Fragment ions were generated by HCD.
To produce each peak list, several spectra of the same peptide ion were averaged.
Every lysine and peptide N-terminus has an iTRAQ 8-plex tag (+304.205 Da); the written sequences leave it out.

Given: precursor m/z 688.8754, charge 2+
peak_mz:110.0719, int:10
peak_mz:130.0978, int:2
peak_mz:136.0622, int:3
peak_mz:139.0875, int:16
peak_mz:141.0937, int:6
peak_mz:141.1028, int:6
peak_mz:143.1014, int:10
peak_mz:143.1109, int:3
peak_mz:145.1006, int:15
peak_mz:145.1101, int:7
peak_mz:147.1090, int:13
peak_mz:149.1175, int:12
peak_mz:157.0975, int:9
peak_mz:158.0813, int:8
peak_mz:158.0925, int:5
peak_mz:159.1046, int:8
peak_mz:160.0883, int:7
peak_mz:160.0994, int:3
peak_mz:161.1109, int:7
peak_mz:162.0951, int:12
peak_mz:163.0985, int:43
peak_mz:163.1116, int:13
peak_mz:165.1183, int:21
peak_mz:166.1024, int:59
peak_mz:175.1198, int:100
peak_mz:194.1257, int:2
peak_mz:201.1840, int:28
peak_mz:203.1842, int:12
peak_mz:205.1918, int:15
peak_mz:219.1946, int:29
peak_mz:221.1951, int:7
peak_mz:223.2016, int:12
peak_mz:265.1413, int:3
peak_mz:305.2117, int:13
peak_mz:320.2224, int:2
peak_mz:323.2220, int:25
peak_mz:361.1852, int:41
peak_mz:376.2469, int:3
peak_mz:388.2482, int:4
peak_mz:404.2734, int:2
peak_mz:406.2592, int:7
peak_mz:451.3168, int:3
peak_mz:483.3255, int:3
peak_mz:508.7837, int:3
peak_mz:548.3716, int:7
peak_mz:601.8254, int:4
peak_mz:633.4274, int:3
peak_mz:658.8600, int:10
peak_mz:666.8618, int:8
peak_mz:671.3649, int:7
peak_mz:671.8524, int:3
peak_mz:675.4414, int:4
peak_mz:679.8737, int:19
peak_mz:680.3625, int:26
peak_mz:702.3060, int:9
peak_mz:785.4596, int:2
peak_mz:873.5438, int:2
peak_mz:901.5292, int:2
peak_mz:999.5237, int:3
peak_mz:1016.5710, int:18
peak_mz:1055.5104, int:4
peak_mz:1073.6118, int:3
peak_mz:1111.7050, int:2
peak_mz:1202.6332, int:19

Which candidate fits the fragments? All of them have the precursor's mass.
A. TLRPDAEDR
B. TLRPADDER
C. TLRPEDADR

Answer: C, TLRPEDADR.

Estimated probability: 99%
Peak labels: 175.1198: y1, 361.1852: y3, 680.3625: p-NH3²⁺, 1202.6332: b8, 679.8737: p-H2O²⁺, 1016.5710: b6, 305.2117: whole tag, 702.3060: y6, 406.2592: b1, 158.0925: y1-NH3, 675.4414: b3, 601.8254: b8²⁺, 508.7837: b6²⁺, 999.5237: b6-NH3, 901.5292: b5, 873.5438: a5